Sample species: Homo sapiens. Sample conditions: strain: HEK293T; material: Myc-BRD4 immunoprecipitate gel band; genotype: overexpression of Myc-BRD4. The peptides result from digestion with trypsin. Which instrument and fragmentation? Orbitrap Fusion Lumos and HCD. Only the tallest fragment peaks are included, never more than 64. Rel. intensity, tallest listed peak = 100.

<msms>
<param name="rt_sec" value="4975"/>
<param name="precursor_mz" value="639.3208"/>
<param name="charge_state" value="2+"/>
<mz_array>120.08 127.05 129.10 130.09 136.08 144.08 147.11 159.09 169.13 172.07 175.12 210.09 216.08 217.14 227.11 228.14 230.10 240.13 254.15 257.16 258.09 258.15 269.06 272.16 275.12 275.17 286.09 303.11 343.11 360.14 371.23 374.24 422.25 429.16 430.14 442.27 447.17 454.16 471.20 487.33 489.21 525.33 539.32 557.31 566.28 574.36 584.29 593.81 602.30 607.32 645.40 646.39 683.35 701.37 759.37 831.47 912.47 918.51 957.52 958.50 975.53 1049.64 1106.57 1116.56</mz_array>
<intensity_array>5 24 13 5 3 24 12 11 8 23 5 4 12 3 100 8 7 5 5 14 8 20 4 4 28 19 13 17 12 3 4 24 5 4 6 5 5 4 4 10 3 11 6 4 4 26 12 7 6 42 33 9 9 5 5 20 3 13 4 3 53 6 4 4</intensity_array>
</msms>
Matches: {"(+57.02)-NMGSWASLVQK": 0.60, "NM(+57.02)GSWASLVQK": 0.15}
Precursor neutral mass: 1276.627 Da
Assignments, assuming the first:
129.10  y1-H2O+
130.09  y1-NH3+
144.08  a1+
147.11  y1+
159.09  imm(W)
172.07  b1+
228.14  internal VQ
254.15  internal ASL-H2O
257.16  y2-H2O+
258.15  y2-NH3+
272.16  internal ASL
275.12  a2+
275.17  y2+
286.09  b2-NH3+
303.11  b2+
343.11  b3-NH3+
360.14  b3+
371.23  internal ASLV
374.24  y3+
429.16  b4-H2O+
430.14  b4-NH3+
447.17  b4+
487.33  y4+
574.36  y5+
645.40  y6+
831.47  y7+
918.51  y8+
957.52  y9-H2O+
958.50  y9-NH3+
975.53  y9+
1106.57  y10+